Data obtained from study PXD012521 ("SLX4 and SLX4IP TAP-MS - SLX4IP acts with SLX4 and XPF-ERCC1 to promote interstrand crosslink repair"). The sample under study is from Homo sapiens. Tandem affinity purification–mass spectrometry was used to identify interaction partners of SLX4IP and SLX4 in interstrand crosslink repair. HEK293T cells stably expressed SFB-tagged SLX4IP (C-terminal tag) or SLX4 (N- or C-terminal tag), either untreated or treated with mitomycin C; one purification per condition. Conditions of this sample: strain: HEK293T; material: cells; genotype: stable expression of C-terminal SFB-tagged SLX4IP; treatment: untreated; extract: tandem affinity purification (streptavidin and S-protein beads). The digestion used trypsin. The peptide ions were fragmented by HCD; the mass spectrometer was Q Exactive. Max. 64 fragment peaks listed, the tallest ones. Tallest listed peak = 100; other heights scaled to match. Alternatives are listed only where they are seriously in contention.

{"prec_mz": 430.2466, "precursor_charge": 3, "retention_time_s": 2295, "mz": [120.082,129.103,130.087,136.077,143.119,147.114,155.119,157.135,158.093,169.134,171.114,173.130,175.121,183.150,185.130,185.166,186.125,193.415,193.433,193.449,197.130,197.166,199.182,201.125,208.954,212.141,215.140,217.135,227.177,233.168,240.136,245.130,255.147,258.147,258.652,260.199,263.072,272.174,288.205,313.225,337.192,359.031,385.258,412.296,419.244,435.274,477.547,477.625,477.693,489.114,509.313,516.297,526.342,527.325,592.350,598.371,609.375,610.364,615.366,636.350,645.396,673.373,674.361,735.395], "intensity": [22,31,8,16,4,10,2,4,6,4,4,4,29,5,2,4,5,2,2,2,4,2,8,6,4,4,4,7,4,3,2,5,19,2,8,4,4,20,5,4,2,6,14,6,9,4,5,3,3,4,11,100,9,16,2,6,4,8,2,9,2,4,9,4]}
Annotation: y1 +R (175.121), y2 +P (272.174), y3 +F (419.244), y4 +P (516.297), y4^2 (258.652), y5 +V (615.366), b3 +KLA (313.225), b4 +V (412.296), b5 +N[+0.9840] (527.325), b6 +M[+15.9949] (674.361), y1-NH3 (158.093), y2-NH3 (255.147), b5-H2O (509.313), b6-CH4SO (610.364), internal-AV-CO (143.119), internal-LA-CO (157.135), internal-VP-CO (169.134), internal-AV (171.114), internal-LA (185.130), internal-VP (197.130), internal-PF-CO (217.135), internal-PF (245.130), internal-N[+0.9840]M[+15.9949] (263.072), imm F (120.082)
Call: KLAVN[+0.9840]M[+15.9949]VPFPR
Reliability: likely
Other candidates: KLAVNM[+15.9949]VPFPR with an M+1 precursor [unlikely]
Precursor neutral mass: 1287.718 Da